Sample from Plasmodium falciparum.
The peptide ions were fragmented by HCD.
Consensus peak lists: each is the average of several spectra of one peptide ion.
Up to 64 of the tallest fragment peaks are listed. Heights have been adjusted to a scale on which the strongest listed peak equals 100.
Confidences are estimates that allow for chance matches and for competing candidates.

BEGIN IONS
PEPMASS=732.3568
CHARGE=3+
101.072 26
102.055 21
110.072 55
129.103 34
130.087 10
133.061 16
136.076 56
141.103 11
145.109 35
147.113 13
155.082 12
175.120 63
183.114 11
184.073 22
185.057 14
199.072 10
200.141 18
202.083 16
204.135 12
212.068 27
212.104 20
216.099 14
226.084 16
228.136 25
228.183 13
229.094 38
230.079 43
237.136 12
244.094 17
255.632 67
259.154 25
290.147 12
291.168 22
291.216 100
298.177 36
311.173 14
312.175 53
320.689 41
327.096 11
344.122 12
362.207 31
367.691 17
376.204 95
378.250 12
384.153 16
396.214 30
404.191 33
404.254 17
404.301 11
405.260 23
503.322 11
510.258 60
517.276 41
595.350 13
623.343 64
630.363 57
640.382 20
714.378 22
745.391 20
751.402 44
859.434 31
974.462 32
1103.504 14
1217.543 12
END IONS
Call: (+144.10)-NHNLQLNNEDNDLLNDR, 0.99
PTMs: an iTRAQ 4-plex tag on the N-terminus; Monoisotopic mass: 2194.0485 Da; Share of listed intensity explained: 61%; Bonds covered: 15 of 16
Identified fragments:
- 175.120: y(1)
- 290.147: y(2)
- 404.191: y(3)
- 517.276: y(4)
- 630.363: y(5)
- 745.391: y(6)
- 859.434: y(7)
- 974.462: y(8)
- 1103.504: y(9)
- 1217.543: y(10)
- 259.154: b(1)
- 396.214: b(2)
- 510.258: b(3)
- 255.632: b(3)^2
- 623.343: b(4)
- 312.175: b(4)^2
- 751.402: b(5)
- 376.204: b(5)^2
- 367.691: b(5)-NH3^2
- 595.350: a(4)
- 200.141: NL-CO internal
- 202.083: DN-CO internal
- 216.099: NE-CO internal
- 226.084: NE-H2O internal
- 228.136: NL internal
- 229.094: NN internal
- 230.079: DN internal
- 244.094: NE internal
- 101.072: immonium Q
- 102.055: immonium E
- 110.072: immonium H
- 145.109: whole tag